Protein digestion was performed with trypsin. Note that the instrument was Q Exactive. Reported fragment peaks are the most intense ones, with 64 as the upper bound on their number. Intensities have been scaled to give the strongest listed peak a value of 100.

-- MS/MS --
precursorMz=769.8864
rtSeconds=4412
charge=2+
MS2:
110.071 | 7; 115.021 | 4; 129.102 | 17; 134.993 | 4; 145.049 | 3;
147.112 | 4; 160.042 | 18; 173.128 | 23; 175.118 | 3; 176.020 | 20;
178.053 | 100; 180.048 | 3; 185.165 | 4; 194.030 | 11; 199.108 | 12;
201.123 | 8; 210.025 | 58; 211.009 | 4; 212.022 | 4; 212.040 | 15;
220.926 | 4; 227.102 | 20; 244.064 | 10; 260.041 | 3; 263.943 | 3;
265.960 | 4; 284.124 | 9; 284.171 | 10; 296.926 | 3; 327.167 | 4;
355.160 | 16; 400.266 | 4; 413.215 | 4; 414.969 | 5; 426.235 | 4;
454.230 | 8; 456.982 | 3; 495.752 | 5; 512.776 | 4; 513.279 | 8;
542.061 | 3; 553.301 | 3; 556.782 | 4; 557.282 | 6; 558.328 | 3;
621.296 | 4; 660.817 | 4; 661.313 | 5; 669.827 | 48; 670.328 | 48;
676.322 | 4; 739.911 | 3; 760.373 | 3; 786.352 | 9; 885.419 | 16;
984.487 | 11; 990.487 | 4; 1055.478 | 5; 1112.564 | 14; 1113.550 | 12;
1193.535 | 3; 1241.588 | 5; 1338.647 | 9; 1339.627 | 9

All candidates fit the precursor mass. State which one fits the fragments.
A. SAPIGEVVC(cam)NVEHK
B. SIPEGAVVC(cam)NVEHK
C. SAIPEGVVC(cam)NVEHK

Answer: B, SIPEGAVVC(cam)NVEHK. Count the b and y ions that match: 9 for A, 13 for B and 6 for C.

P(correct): 99%
Ion assignments: 110.071: immonium H | 129.102: y1-H2O | 147.112: y1 | 173.128: a2 | 201.123: b2 | 284.124: internal PEG | 284.171: y2 | 355.160: internal PEGA | 413.215: y3 | 454.230: internal PEGAV | 556.782: y10^2 | 621.296: y11^2 | 660.817: y12-H2O^2 | 661.313: y12-NH3^2 | 669.827: y12^2 | 670.328: y12^2 13C | 786.352: y6 | 885.419: y7 | 984.487: y8 | 1112.564: y10 | 1241.588: y11 | 1338.647: y12